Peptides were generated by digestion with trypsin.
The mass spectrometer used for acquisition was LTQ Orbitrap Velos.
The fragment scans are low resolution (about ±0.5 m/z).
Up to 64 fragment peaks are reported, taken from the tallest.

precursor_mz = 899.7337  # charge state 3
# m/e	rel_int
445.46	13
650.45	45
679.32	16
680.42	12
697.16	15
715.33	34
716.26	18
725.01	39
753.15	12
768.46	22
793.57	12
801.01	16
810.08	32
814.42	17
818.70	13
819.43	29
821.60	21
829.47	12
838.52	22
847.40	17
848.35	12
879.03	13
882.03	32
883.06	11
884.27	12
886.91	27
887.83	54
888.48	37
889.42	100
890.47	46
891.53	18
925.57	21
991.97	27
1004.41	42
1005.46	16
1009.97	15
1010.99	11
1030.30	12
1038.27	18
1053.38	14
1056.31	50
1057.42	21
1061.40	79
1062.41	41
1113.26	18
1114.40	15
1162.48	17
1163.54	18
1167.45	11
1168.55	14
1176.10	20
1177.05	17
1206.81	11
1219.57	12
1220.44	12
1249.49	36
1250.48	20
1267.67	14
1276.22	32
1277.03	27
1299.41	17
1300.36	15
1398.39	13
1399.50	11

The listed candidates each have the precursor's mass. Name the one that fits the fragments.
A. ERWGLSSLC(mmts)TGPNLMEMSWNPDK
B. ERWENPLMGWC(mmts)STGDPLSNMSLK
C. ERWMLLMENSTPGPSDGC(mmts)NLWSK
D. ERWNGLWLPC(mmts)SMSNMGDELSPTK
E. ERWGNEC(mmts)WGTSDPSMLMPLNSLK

The answer is B, ERWENPLMGWC(mmts)STGDPLSNMSLK. Matched b and y ions by option: 5 for A, 27 for B, 6 for C, 6 for D and 8 for E.

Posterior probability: 99%
Identified fragments: [(650.45, "b10(2+)"), (679.32, "y6"), (715.33, "b5"), (716.26, "b5 isotope"), (725.01, "b11(2+)"), (768.46, "b12(2+)"), (818.70, "b13(2+)"), (821.60, "y15(2+)"), (847.40, "b14(2+)"), (886.91, "y16(2+)"), (889.42, "y8"), (890.47, "y8 isotope"), (991.97, "y18(2+)"), (1004.41, "y9"), (1005.46, "y9 isotope"), (1009.97, "b17(2+)"), (1053.38, "b18(2+)"), (1056.31, "b8"), (1057.42, "b8 isotope"), (1061.40, "y10"), (1062.41, "y10 isotope"), (1162.48, "y11"), (1176.10, "b20(2+)"), (1219.57, "b21(2+)"), (1249.49, "y12"), (1250.48, "y12 isotope"), (1276.22, "b22(2+)"), (1299.41, "b10"), (1300.36, "b10 isotope"), (1398.39, "y13"), (1399.50, "y13 isotope")]